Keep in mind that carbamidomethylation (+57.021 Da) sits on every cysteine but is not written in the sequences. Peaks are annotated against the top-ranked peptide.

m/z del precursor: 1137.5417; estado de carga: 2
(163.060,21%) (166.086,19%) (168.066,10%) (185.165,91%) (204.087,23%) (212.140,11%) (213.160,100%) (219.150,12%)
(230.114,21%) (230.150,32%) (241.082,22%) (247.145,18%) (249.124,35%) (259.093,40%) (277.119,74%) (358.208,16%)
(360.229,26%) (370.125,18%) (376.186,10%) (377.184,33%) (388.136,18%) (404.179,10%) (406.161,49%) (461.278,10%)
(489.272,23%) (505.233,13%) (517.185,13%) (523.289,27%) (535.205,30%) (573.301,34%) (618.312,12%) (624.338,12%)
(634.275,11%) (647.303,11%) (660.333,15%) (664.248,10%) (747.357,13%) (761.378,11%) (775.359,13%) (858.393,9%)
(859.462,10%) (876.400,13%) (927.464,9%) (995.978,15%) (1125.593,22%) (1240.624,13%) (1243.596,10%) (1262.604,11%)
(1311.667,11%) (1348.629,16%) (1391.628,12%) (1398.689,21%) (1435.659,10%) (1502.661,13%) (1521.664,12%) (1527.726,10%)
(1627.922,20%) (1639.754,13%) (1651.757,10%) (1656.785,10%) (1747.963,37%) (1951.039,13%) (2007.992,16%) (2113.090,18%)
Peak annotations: 166.086 [y1], 185.165 [a2], 212.140 [int(TK-H2O)], 213.160 [b2], 219.150 [int(VF-CO)], 230.114 [int(QT)], 230.150 [int(TK)], 241.082 [int(EE-H2O)], 247.145 [int(VF)], 249.124 [y2-H2O], 259.093 [int(EE)], 277.119 [int(FE)], 358.208 [int(QTK)], 360.229 [b3], 370.125 [int(EEE-H2O)], 376.186 [int(VFE)], 377.184 [y3-H2O], 388.136 [int(EEE)], 404.179 [int(SSQT)], 406.161 [int(FEE)], 461.278 [a4], 489.272 [b4], 505.233 [int(VFEE)], 523.289 [y4], 535.205 [int(FEEE)], 618.312 [b5], 624.338 [y5], 747.357 [b6], 858.393 [b7-H2O], 876.400 [b7], 1125.593 [y10], 1240.624 [y11], 1311.667 [y12], 1348.629 [b12], 1398.689 [y13], 1435.659 [b13], 1527.726 [y14], 1639.754 [y15-NH3], 1656.785 [y15]
Peptide call: IVFEEEESADKASSQTKQTF
Match probability: 99%
Mass error: -0.5 ppm; Cleavages seen: 14 of 19; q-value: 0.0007; Protein match: RRM domain-containing protein (sqd-1, Q4W5P0); Protein positions: 156-175; Organism: Caenorhabditis elegans; Order not shown by the fragments: I1-V2, K11-A12, S14-Q15, K17-T19

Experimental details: Sample species: Caenorhabditis elegans. Sample conditions: strain: syp-4::ha(ie29); gfp::cosa-1(meIs8); genotype: HA-tagged SYP-4, GFP-tagged COSA-1; material: meiotic nuclei from germline; time: young adult (48 hours after L1); medium: peptone-enriched nematode growth medium with E. coli OP50; treatment: bait: anti-HA antibody (SYP-4::HA); extract: anti-HA immunoprecipitation, in-gel digestion. Protein digestion was performed with chymotrypsin.